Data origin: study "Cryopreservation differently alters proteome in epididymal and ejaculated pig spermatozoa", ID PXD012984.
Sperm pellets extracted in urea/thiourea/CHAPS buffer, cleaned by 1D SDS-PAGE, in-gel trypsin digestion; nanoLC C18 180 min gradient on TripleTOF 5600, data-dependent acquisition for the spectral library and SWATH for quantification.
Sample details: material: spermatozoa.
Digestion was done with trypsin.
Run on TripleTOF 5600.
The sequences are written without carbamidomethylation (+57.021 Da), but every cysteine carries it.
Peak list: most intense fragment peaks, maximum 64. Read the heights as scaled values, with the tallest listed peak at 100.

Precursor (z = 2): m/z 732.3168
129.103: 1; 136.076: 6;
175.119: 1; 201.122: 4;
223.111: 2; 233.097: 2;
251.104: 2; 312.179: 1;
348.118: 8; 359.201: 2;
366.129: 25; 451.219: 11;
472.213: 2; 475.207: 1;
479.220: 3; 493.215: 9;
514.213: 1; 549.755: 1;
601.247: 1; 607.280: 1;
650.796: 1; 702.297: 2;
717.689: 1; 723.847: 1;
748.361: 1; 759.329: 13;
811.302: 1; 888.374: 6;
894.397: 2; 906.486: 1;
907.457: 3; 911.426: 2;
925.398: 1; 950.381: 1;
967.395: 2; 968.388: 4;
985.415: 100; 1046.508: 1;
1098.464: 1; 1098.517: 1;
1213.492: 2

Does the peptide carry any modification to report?
No, none.

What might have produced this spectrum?
YSDIPEGTECHR
Est. probability: 99%

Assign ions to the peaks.
- 175.119: y1
- 312.179: y2
- 472.213: y3
- 601.247: y4
- 702.297: y5
- 759.329: y6
- 888.374: y7
- 985.415: y8
- 493.215: y8++
- 1098.517: y9
- 549.755: y9++
- 251.104: b2
- 366.129: b3
- 479.220: b4
- 967.395: y8-H2O
- 968.388: y8-NH3
- 233.097: b2-H2O
- 348.118: b3-H2O
- 223.111: a2
- 451.219: a4
- 514.213: int PEGTE
- 136.076: imm Y

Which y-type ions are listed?
y1, y2, y3, y4, y5, y6, y7, y8 and y9.

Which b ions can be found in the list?
b2, b3 and b4.

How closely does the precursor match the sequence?
The expected m/z is 732.3146, making the error +3.0 ppm.

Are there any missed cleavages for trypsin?
None were missed.